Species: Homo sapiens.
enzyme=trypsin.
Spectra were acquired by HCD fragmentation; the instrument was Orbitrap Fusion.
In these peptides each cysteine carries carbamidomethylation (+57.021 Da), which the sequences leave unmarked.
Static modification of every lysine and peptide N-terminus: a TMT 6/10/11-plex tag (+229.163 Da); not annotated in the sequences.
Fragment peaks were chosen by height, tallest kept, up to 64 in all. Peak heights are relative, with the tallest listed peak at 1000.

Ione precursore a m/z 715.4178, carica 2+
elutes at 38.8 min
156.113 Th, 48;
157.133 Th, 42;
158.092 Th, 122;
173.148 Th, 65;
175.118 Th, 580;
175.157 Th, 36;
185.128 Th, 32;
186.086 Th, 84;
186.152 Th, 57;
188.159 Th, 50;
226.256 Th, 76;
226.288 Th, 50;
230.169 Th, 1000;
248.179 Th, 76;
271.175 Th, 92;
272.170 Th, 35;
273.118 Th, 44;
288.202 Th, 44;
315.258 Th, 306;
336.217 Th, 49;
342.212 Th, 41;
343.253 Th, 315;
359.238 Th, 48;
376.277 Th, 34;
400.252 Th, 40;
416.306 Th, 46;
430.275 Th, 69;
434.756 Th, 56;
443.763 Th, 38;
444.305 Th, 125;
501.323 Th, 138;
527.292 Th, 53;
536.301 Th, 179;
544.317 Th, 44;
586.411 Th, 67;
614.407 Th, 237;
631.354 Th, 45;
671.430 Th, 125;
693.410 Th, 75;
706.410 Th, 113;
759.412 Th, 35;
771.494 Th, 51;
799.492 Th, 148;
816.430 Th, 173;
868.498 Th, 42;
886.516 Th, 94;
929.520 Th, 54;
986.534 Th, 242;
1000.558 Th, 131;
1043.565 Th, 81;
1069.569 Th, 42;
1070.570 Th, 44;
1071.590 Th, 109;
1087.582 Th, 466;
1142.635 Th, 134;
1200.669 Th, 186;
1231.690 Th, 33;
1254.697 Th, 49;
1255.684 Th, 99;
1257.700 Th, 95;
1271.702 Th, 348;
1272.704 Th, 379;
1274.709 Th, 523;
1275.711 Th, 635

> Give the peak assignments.
AL-CO internal (157.133) | y(1)-NH3 (158.092) | y(1) (175.118) | AL internal (185.128) | GQ internal (186.086) | intact tag (230.169) | y(2)-NH3 (271.175) | GQS internal (273.118) | y(2) (288.202) | a(1) (315.258) | y(3)-NH3 (342.212) | b(1) (343.253) | y(3) (359.238) | a(2) (416.306) | y(4) (430.275) | b(2) (444.305) | b(3) (501.323) | y(5)-NH3 (527.292) | y(5) (544.317) | a(4) (586.411) | b(4) (614.407) | y(6) (631.354) | b(5) (671.430) | precursor-H2O²⁺ (706.410) | y(7) (759.412) | a(6) (771.494) | b(6) (799.492) | y(8) (816.430) | b(7)-H2O (868.498) | b(7) (886.516) | y(9) (929.520) | y(10) (986.534) | b(8) (1000.558) | y(11)-H2O (1069.569) | y(11)-H2O M+1 (1070.570) | b(9) (1071.590) | y(11) (1087.582) | b(10) (1142.635)

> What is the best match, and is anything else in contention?
1. LTGLGQSNAALR - 0.99

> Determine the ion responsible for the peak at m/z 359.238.
That's y(3) at m/z 359.238, in other words the last 3 residues (ALR), charge 1+.

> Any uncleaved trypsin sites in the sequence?
Zero missed sites.

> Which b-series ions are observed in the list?
b1, b2, b3, b4, b5, b6, b7, b8, b9 and b10.